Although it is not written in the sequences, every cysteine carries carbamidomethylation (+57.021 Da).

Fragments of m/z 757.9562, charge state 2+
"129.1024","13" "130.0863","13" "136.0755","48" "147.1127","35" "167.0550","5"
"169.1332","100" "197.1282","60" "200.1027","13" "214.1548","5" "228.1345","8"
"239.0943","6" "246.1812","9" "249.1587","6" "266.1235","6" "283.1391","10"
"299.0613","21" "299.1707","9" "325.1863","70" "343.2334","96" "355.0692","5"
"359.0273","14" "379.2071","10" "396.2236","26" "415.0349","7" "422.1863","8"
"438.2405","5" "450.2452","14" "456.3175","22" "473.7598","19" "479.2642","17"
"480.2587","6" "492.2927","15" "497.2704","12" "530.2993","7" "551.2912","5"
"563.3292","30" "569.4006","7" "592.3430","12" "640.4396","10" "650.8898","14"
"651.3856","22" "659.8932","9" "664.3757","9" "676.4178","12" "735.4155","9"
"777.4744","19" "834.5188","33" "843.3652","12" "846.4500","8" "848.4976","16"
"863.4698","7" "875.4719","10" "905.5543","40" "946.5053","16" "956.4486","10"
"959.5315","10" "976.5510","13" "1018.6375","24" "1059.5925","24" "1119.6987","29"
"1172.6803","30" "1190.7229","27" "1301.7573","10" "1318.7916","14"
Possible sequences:
- PVQATLAGHALLPVK (99%)
Formula: C70H119N19O18; Calculated mass: 1513.8980 Da; Backbone bonds with an ion: 12 of 14; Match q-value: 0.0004; Measured neutral mass: 1513.898 Da
Fragment assignments: 169.13 -> a2, 343.23 -> y3, 325.19 -> b3, 197.13 -> b2, 905.55 -> y9, 147.11 -> y1, 834.52 -> y8, 1172.68 -> b12, 1190.72 -> y12, 396.22 -> b4, 1018.64 -> y10, 1059.59 -> b11, 456.32 -> y4, 651.39 -> y13-17(2+), 473.76 -> b10(2+), 479.26 -> b5-18, 946.51 -> b10, 1318.79 -> y13, 650.89 -> y13-18(2+), 129.10 -> y1-18, 200.10 -> QA internal, 130.09 -> y1-17, 592.34 -> b6-18, 497.27 -> b5, 379.21 -> LAGH internal, 1301.76 -> y13-17, 640.44 -> y6, 875.47 -> b9, 299.17 -> VQA internal, 246.18 -> y2, 659.89 -> y13(2+), 228.13 -> VQ internal, 569.40 -> y5, 530.30 -> b11(2+), 266.12 -> AGH internal, 438.24 -> b9(2+)

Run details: The peptides result from digestion with trypsin. Fragment spectra were generated by HCD and measured on Q Exactive.